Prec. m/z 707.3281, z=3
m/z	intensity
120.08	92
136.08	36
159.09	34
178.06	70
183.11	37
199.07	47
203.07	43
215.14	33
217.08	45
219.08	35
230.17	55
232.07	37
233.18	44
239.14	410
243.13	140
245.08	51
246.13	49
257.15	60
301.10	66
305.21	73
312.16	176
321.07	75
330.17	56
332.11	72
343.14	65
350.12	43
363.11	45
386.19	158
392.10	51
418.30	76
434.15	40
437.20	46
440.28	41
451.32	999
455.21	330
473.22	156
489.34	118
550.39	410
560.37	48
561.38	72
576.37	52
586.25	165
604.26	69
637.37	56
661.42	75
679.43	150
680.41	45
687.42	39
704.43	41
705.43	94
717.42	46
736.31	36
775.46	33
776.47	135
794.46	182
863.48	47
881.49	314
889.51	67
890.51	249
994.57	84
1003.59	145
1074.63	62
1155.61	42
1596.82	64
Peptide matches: {"(+42.01)-TLESMMAC(+57.02)C(+57.02)LSDEVK(+304.21)": "high, 99%"}
Elemental formula: C80[13C]7H147N19[15N]2O31S4; Error: -0.3 ppm; Organism: Rattus norvegicus
Fragment matches: [(451.32, "y1"), (550.39, "y2"), (239.14, "b2-H2O"), (455.21, "b4-H2O"), (881.49, "y5"), (794.46, "y4"), (312.16, "internal LES-H2O"), (586.25, "b5-H2O"), (386.19, "b3"), (473.22, "b4"), (679.43, "y3"), (243.13, "internal LE"), (994.57, "y6"), (661.42, "y3-H2O"), (321.07, "internal C(+57.02)C(+57.02)"), (305.21, "whole tag"), (332.11, "internal SDE"), (604.26, "b5"), (257.15, "b2"), (330.17, "internal LES"), (245.08, "internal DE"), (392.10, "internal AC(+57.02)C(+57.02)"), (199.07, "internal ES-H2O"), (863.48, "y5-H2O"), (363.11, "internal MAC(+57.02)"), (217.08, "internal ES"), (350.12, "internal SMM"), (203.07, "internal SD"), (434.15, "internal C(+57.02)C(+57.02)L"), (232.07, "internal AC(+57.02)"), (219.08, "internal SM"), (215.14, "internal LE-CO")]

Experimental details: The material is from Rattus norvegicus. The protease here was trypsin. For these measurements the instrument was Q Exactive HF.